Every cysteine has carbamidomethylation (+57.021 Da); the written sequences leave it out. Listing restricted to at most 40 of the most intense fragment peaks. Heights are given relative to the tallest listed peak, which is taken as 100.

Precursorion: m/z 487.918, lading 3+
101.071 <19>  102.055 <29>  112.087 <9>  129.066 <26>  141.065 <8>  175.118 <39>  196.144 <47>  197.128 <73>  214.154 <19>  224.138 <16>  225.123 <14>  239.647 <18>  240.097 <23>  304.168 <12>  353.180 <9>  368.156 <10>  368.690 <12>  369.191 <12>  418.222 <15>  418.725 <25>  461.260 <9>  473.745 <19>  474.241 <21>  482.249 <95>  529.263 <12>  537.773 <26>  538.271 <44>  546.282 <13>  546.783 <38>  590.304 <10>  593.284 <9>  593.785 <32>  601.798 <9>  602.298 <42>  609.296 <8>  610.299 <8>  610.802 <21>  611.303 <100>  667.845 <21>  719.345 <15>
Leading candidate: QLEQQVEEFRR (prob. 99%)
PTMs: none
Explained intensity: 42%
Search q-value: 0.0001
Order not shown by the fragments: Q1-L2, F9-R10
Fragment assignments: 101.071 a1; 102.055 E immonium; 112.087 R-17 immonium; 175.118 y1; 214.154 a2; 224.138 b2-18; 225.123 b2-17; 239.647 y3(2+); 304.168 y4(2+); 353.180 b3-18; 368.690 y5(2+); 418.222 y6(2+); 461.260 y3-17; 482.249 y7(2+); 537.773 y8-17(2+); 546.282 y8(2+); 590.304 y4-17; 601.798 y9-18(2+); 609.296 b5-18; 610.802 y9(2+); 719.345 y5-17

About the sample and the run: Peptides were generated by digestion with trypsin. Spectra were acquired on Q Exactive Plus.